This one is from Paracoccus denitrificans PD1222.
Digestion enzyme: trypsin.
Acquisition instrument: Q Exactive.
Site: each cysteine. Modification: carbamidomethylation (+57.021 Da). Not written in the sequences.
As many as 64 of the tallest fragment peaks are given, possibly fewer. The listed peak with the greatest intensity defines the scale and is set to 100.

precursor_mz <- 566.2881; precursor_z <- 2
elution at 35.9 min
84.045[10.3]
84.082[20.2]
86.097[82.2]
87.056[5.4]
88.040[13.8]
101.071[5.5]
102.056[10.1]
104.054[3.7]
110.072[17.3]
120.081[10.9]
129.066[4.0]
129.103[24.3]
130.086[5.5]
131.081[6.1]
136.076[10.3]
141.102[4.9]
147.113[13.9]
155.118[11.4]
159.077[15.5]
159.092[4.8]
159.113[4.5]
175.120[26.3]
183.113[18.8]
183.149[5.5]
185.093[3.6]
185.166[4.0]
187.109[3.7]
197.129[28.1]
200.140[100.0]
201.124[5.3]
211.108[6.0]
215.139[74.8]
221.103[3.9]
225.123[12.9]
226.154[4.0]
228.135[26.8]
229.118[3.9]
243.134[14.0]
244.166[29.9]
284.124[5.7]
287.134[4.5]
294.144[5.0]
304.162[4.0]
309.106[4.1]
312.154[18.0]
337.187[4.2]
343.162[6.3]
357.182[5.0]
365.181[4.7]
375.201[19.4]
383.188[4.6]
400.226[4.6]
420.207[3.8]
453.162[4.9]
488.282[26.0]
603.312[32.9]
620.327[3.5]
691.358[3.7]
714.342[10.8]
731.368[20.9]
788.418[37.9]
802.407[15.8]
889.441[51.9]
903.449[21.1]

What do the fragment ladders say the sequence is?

The uncharged mass of the precursor at m/z 566.2881 (2+) is 1130.562 Da.

For the y series, read from the C-terminus and start from water plus a proton (19.018):
y1 175.120: +156.102 = R
y2 304.162: +129.042 = E
y3 375.201: +71.039 = A
y4 488.282: +113.081 = L/I
y5 603.312: +115.030 = D
y6 731.368: +128.056 = Q
y7 802.407: +71.039 = A
y8 889.441: +87.034 = S
Going from the last y ion to the whole peptide (MH+): 242.13 = perhaps E + L/I, or K + N (order unknown)

Combined: {242.13}SAQDLAER. These steps give only the mass of each gap. Leu and Ile weigh the same, so both are written L.

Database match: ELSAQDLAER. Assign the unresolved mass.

242.13 = EL (calculated 242.127)
Whole peptide: calculated 1130.557 Da, measured 1130.562.

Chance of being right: 0.99
Fragment annotation: 84.045 = immonium E-18, 86.097 = immonium L/I, 88.040 = immonium D, 101.071 = immonium Q, 102.056 = a1, 131.081 = internal SA-28, 159.077 = internal SA, 175.120 = y1, 183.113 = internal LS-18, 201.124 = internal LS, 215.139 = a2, 225.123 = b2-18, 229.118 = internal DL, 243.134 = b2, 287.134 = y2-17, 304.162 = y2, 312.154 = b3-18, 375.201 = y3, 383.188 = b4-18, 488.282 = y4, 603.312 = y5, 714.342 = y6-17, 731.368 = y6, 802.407 = y7, 889.441 = y8